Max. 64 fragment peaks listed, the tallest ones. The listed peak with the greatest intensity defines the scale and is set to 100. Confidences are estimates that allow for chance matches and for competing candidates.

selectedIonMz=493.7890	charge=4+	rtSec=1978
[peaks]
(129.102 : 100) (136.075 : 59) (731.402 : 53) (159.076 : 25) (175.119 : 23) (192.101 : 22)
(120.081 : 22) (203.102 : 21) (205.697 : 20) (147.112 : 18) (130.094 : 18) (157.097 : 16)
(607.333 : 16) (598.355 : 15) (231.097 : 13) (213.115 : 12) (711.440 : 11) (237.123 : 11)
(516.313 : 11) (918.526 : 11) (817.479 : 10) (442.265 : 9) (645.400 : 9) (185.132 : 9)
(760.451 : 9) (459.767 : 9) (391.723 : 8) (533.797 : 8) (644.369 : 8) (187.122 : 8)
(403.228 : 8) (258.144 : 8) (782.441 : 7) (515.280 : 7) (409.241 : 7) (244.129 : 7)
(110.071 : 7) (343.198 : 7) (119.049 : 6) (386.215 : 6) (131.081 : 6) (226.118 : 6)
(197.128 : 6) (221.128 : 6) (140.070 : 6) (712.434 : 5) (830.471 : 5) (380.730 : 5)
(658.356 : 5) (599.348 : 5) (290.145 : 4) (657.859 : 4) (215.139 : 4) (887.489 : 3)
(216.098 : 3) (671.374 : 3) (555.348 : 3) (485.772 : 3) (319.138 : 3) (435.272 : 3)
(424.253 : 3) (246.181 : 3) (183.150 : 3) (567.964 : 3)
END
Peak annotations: 129.102 a2; 147.112 y1; 157.097 b2; 246.181 y2; 343.198 internal VDK; 380.730 y7²⁺; 409.241 y8²⁺; 442.265 internal VVDK; 459.767 y9²⁺; 515.280 y10-H2O²⁺; 598.355 b6; 711.440 b7; 760.451 y7; 817.479 y8; 918.526 y9
Ranking:
1. GVVDKVIITETGDGTKLVK | 90%
Chemical formula: C87H154N22O29
Theoretical neutral mass: 1971.1252 Da
Explained intensity: 32%
From protein: DNA-directed RNA polymerase subunit beta (PF1564, Q8U0M3)
Protein positions: 843-861
Residues whose order the peaks leave open: G1-V2, V3-V6, I8-E10, D13-L17

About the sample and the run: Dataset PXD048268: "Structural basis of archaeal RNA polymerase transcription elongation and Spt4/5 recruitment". The sample originates from Pyrococcus furiosus. Sample details: material: His-tag affinity eluate from cell lysate; genotype: His-tagged rpoD (RNA polymerase subunit D); treatment: pulldown bait: His-tagged RNA polymerase; time: 12 hours growth; medium: half-strength SME with yeast extract, peptone, pyruvate; setting: 95 °C, anaerobic. Protein cleavage by trypsin. Acquisition was done on Q Exactive HF.